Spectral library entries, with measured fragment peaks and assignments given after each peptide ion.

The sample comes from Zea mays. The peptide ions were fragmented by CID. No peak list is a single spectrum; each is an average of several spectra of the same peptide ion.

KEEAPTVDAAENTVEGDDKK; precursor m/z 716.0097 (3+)
562.271 0.45 = y_5
571.267 0.18 = b_11++
654.290 0.24
656.314 0.52 = b_6
669.801 0.30 = b_13-H2O++
679.310 0.55
691.317 0.66 = y_6
696.308 0.23 = y_13++
706.317 0.52
710.321 1.00 = precursor-NH3+++
741.837 0.35
756.381 0.20
790.377 0.50 = y_7
844.886 0.58 = y_16++
870.404 0.45 = b_8
891.421 0.26 = y_8
892.427 0.34
941.446 0.26 = b_9
942.437 0.22 = b_9 iso1
1005.472 0.36 = y_9
1009.453 0.27 = y_19++
1012.489 0.12 = b_10
1116.499 0.22 = y_10-H2O
1134.512 0.23 = y_10
1135.509 0.24 = y_10 iso1
1141.522 0.12 = b_11
1142.522 0.18
1205.550 0.18 = y_11
How sure: 0.99

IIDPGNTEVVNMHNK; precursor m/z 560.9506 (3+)
398.207 0.14 = y_3
459.252 0.30
485.302 0.19
499.207 0.16 = internal PGNTE
529.248 0.09 = y_4
643.289 0.32 = y_5
661.308 0.13 = y_12-H2O++
661.802 0.21 = y_12-NH3++
670.314 1.00 = y_12++
719.315 0.13 = y_13-NH3++
719.396 0.21
727.829 0.38 = y_13++
742.358 0.42 = y_6
784.362 0.06 = y_14++
812.371 0.08
820.442 0.18
830.434 0.06
841.422 0.28 = y_7
891.383 0.08
917.496 0.20
970.465 0.19 = y_8
1071.511 0.17 = y_9
How sure: 0.99

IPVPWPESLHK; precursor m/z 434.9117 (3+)
256.136 0.18
284.165 0.05 = y_2
452.264 0.09
484.279 0.21 = y_4
484.307 0.02
582.275 0.14
593.337 0.05 = b_5
595.312 0.13 = y_10++
613.333 0.14 = y_5
675.358 0.06
710.374 1.00 = y_6
712.390 0.09
896.460 0.02 = y_7
993.511 0.16 = y_8
How sure: 0.99

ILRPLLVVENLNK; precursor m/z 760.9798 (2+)
2.000 0.02
3.000 0.02
261.151 0.25 = y_2
372.179 0.19
374.235 0.19 = y_3
383.276 0.29 = b_3
384.267 0.17
419.197 0.23
484.244 0.20
485.230 0.41
488.278 0.52 = y_4
523.277 0.21
576.383 0.13 = b_5-NH3
581.275 0.13
593.408 0.30 = b_5
595.291 0.20
617.316 0.40 = y_5
639.241 0.23
665.366 0.34
669.840 0.23
682.414 0.83
693.491 0.12
700.355 0.14
706.491 0.38 = b_6
716.378 0.31 = y_6
736.391 0.15
743.949 0.37
751.964 0.22 = precursor-H2O++
752.457 0.55 = precursor-NH3++
752.960 0.88 = precursor-NH3++ iso1
753.350 0.32
771.463 0.21
796.368 0.23
798.439 0.11
801.418 0.11
805.558 0.70 = b_7
807.558 0.31
815.445 0.16 = y_7
836.373 0.32
904.627 0.57 = b_8
923.558 1.00
924.549 0.35
925.406 0.24
1033.664 0.40 = b_9
1035.669 0.22
1036.632 0.26
1147.709 0.49 = b_10
1375.826 0.11
How sure: 0.99

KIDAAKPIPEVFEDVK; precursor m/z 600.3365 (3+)
362.714 0.09 = b_7++
390.159 0.10
405.258 0.21
419.257 0.17 = b_8++
471.284 0.09 = a_5
481.736 0.20 = y_8++
499.281 0.16 = b_5
568.333 0.10
575.342 0.26
581.835 0.11 = b_11++
591.311 0.22
594.653 0.09 = precursor-NH3+++
594.984 0.11 = precursor-NH3+++ iso1
597.329 0.05
602.271 0.07 = internal PEVFE
610.347 0.07 = b_6-NH3
627.374 0.38 = b_6
637.310 0.16 = y_5
674.412 0.20
709.407 0.11
717.298 0.22 = internal PEVFED
720.264 0.11
729.815 0.24
736.378 0.20 = y_6
740.455 0.09
745.444 0.20
777.406 0.19 = b_14++
779.396 0.20 = y_14++
816.356 0.07
835.946 0.13 = y_15++
837.505 0.33 = b_8
865.418 0.13 = y_7
908.509 0.35
927.430 0.08
962.469 1.00 = y_8
1172.604 0.16 = y_10
How sure: 0.99